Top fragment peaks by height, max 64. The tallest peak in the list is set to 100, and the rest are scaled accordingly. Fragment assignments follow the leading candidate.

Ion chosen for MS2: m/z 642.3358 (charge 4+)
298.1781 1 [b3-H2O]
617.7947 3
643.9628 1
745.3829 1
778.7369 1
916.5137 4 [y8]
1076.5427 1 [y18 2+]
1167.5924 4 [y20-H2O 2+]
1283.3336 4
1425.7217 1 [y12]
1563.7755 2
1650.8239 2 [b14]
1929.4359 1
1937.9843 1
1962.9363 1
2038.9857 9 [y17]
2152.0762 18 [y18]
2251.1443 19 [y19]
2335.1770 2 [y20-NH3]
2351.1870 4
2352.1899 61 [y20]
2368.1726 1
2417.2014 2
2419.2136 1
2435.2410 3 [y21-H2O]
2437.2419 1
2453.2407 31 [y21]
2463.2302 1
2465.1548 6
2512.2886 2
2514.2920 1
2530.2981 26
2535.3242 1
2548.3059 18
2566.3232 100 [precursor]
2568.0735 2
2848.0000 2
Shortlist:
#1 LTTVLTTHHHWDHAGGNEK(+72.02)LVK	doubtful

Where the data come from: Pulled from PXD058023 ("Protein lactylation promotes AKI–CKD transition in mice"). Sample species: Mus musculus. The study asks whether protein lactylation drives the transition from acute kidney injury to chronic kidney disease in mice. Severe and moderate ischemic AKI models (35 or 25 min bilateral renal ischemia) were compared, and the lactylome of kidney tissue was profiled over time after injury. The sample: material: kidney. The peptides result from digestion with trypsin. Spectra were acquired on timsTOF Pro. The peak lists were processed by MaxQuant, which moves fragments of known charge to their 1+ m/z.